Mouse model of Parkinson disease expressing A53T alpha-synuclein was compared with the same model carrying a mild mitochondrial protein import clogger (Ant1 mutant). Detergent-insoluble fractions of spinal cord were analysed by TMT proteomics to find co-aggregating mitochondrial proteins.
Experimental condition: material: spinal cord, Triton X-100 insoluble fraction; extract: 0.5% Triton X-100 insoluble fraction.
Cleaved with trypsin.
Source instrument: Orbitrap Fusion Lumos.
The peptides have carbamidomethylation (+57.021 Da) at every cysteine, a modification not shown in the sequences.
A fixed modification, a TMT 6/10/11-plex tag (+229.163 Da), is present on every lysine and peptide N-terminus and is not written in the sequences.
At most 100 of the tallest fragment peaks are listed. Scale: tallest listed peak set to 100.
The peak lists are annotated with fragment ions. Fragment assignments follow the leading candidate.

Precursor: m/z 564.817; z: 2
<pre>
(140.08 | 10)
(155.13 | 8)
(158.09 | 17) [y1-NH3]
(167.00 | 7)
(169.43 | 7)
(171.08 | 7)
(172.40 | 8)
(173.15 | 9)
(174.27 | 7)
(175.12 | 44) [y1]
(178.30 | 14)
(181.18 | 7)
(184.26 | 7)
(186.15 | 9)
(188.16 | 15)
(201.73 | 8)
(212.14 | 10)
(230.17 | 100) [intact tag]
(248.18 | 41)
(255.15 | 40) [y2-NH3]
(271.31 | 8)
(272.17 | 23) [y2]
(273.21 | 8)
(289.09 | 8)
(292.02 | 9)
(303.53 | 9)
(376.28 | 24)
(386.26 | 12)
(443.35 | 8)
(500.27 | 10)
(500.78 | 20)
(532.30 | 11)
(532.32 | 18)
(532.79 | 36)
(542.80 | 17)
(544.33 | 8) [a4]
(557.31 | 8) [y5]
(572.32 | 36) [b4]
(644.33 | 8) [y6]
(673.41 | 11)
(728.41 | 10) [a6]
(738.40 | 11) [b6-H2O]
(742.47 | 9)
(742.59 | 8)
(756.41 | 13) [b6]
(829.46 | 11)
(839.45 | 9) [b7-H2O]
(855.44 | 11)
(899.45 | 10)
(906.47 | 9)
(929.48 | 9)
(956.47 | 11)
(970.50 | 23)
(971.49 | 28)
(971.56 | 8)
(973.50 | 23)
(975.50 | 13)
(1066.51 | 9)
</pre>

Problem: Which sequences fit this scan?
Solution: GPTSPSTPR
Estimated confidence: 98%